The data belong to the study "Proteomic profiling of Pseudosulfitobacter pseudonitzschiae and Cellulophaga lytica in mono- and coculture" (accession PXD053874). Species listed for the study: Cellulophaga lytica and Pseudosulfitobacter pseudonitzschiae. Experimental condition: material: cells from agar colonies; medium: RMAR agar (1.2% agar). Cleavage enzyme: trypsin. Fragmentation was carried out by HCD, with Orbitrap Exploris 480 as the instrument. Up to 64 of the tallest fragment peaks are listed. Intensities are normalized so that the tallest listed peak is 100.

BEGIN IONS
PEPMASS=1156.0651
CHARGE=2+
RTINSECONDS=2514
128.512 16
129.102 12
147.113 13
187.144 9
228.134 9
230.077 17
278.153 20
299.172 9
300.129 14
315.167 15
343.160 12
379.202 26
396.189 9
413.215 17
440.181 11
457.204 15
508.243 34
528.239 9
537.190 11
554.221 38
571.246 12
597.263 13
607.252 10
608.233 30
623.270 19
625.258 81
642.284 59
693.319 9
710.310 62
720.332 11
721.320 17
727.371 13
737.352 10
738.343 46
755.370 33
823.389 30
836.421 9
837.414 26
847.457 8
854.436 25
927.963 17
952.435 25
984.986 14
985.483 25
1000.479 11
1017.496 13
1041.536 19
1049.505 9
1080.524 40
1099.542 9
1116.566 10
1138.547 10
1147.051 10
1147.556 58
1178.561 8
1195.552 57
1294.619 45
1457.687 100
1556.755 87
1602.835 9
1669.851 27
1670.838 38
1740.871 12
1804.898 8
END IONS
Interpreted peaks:
147.113,y(1) +K
278.153,y(2) +M
379.202,y(3) +T
508.243,y(4) +E
623.270,y(5) +D
710.310,y(6) +S
823.389,y(7) +I
952.435,y(8) +E
1080.524,y(9) +K
1195.552,y(10) +D
1294.619,y(11) +V
1457.687,y(12) +Y
1556.755,y(13) +V
1669.851,y(14) +I
1740.871,y(15) +A
927.963,y(16)^2+ +N
984.986,y(17)^2+ +N
1041.536,y(18)^2+ +L
230.077,b(3) +GGD
343.160,b(4) +L
457.204,b(5) +N
571.246,b(6) +N
642.284,b(7) +A
755.370,b(8) +I
854.436,b(9) +V
1017.496,b(10) +Y
1116.566,b(11) +V
129.102,y(1)-18
720.332,y(12)-18^2+
440.181,b(5)-17
554.221,b(6)-17
625.258,b(7)-17
737.352,b(8)-18
738.343,b(8)-17
836.421,b(9)-18
837.414,b(9)-17
1000.479,b(10)-17
1099.542,b(11)-17
1670.838,b(16)-18
315.167,a(4)
727.371,a(8)
1147.051,p-18^2+
1147.556,p-17^2+
228.134,internal LN
299.172,internal NAI
300.129,internal NNA
413.215,internal LNNA
985.483,y(17)^2+ iso1
ID: GGDLNNAIVYVDKEISDETMK 99%
Mods: none | Formula: C98H159N25O37S | Precursor error: +4.6 ppm | Share of listed intensity explained: 88% | From protein: Multifunctional fusion protein (fabZ, F0RCQ3) | Neutral mass: 2310.116 Da | Stretches of unproven order: G1-D3